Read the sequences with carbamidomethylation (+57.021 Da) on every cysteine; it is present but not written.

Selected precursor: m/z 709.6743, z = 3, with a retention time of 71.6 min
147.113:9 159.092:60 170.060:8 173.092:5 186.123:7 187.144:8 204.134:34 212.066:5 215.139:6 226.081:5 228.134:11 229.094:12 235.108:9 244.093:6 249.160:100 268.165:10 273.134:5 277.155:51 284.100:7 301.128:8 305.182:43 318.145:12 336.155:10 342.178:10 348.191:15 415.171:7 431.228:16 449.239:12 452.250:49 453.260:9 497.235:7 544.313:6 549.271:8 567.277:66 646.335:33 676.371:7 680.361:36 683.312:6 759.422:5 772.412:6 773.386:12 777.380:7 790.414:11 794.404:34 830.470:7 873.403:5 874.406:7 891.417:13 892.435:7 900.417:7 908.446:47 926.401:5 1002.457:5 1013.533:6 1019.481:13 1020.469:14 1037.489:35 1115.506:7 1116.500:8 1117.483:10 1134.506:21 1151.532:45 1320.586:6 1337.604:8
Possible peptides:
#1 LYATLNNWNENNLDFTGK - firm, 99%
Elemental formula: C95H139N25O31
Calculated mass: 2126.0069 Da
Mass error: -2.7 ppm
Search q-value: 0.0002
Fragment assignments: y1 at 147.113; imm W at 159.092; internal-AT at 173.092; y2-18 at 186.123; internal-TL-28 at 187.144; y2 at 204.134; internal-TL at 215.139; internal-NE-18 at 226.081; internal-LN at 228.134; internal-NN at 229.094; internal-YA at 235.108; internal-NE at 244.093; a2 at 249.160; internal-NW-28 at 273.134; b2 at 277.155; internal-NW at 301.128; y3 at 305.182; internal-YAT-18 at 318.145; internal-YAT at 336.155; internal-LNN at 342.178; b3 at 348.191; internal-NNW at 415.171; b4-18 at 431.228; b4 at 449.239; y4 at 452.250; b5-18 at 544.313; y5-18 at 549.271; y5 at 567.277; b6 at 676.371; y6 at 680.361; b7-17 at 773.386; y7-17 at 777.380; b7 at 790.414; y7 at 794.404; y8-17 at 891.417; y8 at 908.446; y9-18 at 1019.481; y9-17 at 1020.469; y9 at 1037.489; y10-17 at 1134.506; y10 at 1151.532; y11-17 at 1320.586; y11 at 1337.604

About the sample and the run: The biological source of the sample is Segatella baroniae B14. Experimental condition: strain: B14; material: cells; medium: M2-B. Protease: trypsin. Run on Q Exactive HF, fragmented with HCD.